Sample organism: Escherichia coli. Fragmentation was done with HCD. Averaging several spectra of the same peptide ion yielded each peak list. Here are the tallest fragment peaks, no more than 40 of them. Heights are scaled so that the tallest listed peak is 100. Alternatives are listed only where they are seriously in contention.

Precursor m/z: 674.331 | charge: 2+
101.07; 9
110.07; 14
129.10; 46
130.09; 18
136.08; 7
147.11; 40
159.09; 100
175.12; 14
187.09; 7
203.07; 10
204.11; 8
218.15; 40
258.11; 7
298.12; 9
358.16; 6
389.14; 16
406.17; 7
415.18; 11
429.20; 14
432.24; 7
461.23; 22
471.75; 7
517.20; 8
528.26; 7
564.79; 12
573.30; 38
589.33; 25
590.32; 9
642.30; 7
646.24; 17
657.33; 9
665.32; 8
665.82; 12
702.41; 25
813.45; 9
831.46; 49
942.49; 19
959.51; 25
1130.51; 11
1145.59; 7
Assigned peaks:
y_1 +K	147.11
y_2 +A	218.15
y_4 +NE	461.23
y_5 +K	589.33
y_6 +I	702.41
y_7 +E	831.46
y_8 +Q	959.51
y_9 +W	1145.59
y_9²⁺	573.30
b_2 +SD	203.07
b_3 +W	389.14
b_4 +Q	517.20
b_5 +E	646.24
b_9	1130.51
y_1-H2O	129.10
y_1-NH3	130.09
y_7-H2O	813.45
y_8-NH3	942.49
y_8-NH3²⁺	471.75
y_9-NH3²⁺	564.79
precursor-H2O²⁺	665.32
precursor-NH3²⁺	665.82
internal-QE	258.11
immonium Q	101.07
immonium W	159.09
y_5 iso1	590.32
Suggested sequence: SDWQEIKNEAK
Posterior probability: 99%
Modified residues: none | Molecular formula: C58H90N16O21 | Calculated mass: 1346.6466 Da | Explained intensity: 82% | Protein match: Protein YnjB (ynjB, P76223) | Position in protein: 21-31 | Protein's organism: Escherichia coli